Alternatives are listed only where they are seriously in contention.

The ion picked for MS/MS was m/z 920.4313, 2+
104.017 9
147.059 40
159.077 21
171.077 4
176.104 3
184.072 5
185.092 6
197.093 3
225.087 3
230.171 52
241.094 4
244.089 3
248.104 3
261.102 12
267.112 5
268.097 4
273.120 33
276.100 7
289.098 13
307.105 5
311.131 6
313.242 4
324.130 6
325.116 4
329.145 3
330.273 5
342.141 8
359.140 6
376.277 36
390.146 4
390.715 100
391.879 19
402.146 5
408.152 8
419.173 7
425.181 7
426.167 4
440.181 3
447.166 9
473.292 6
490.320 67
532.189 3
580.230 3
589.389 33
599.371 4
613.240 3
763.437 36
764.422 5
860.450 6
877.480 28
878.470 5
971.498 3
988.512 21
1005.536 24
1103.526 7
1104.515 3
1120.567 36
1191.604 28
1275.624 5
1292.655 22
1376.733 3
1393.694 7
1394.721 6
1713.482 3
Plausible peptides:
  TGNC(+71.04)TTADQNC(+71.04)VNK(+229.16) | very strong, 99%
PTMs: propionamide on C4, propionamide on C11 and a TMT 6/10/11-plex tag on K14
Elemental formula: C69[13C]4H123N22[15N]O28S2
Calculated monoisotopic mass: 1838.8454 Da
Error: +1.4 ppm
Matched intensity: 61%
Bonds covered: 12 of 13
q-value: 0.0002
Protein: Potassium voltage-gated channel subfamily A member 1 (Kcna1, P16388)
Location: 475-488
Observed mass: 1838.848 Da
Stretches of unproven order: T1-G2
Annotation: 490.32: y_2, 230.17: whole tag, 1120.57: y_7, 763.44: y_4, 376.28: y_1, 589.39: y_3, 273.12: b_3, 877.48: y_5, 1191.60: y_8, 1005.54: y_6, 1292.66: y_9, 988.51: y_6-NH3, 159.08: b_2, 289.10: internal NC(+71.04), 261.10: internal NC(+71.04)-CO, 447.17: b_4, 419.17: a_4, 276.10: internal C(+71.04)T, 1393.69: y_10, 473.29: y_2-NH3, 860.45: y_5-NH3, 1275.62: y_9-NH3, 390.15: internal NC(+71.04)T

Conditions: Derived from Mus musculus. The peptides come from proteins digested with trypsin. For these measurements the instrument was LTQ Orbitrap Velos. Peaks come from MaxQuant's processed lists, in which most multiply charged fragments are given as 1+.